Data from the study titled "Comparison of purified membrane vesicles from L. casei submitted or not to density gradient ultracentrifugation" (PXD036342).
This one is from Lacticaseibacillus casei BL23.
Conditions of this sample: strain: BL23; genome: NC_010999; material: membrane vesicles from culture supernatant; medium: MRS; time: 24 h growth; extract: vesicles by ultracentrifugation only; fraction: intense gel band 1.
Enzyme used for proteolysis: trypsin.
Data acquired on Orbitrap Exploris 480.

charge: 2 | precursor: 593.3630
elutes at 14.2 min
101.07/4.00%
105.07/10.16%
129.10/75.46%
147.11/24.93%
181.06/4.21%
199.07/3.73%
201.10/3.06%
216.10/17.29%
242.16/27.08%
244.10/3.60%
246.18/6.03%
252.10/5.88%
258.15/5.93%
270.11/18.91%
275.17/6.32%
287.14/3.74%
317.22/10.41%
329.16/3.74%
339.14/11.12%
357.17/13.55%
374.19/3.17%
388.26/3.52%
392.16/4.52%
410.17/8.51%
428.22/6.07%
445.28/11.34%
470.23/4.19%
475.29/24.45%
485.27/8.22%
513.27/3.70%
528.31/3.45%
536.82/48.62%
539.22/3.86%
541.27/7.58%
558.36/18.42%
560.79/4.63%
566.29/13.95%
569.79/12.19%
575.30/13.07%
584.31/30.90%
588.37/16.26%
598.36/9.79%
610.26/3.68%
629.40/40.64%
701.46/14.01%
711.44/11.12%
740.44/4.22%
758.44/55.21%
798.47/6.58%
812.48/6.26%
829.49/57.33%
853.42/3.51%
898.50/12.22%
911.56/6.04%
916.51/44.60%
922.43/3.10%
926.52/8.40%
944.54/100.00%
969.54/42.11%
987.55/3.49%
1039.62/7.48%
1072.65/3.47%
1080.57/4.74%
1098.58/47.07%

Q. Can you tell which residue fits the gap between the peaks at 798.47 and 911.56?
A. The peaks are 113.09 apart, matching leucine or isoleucine (L/I) with residue mass 113.08.

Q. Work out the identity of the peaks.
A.
944.54 y8
129.10 y1-H2O
536.82 y9++
147.11 y1
475.29 y4
588.37 y5
701.46 y6
711.44 b6
598.36 b5
485.27 b4
1039.62 b9
798.47 b7
275.17 y2
911.56 b8
258.15 y2-NH3
101.07 Q immonium
388.26 y3
528.31 y9-NH3++

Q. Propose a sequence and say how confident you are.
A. LKDQLISLQK [99%]

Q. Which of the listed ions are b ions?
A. b4, b5, b6, b7, b8 and b9.

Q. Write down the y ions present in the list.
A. y1, y2, y3, y4, y5, y6, y8 and y9.

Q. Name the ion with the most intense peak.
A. The signal at m/z 944.54 corresponds to y8, namely the last 8 residues (DQLISLQK), charge 1+.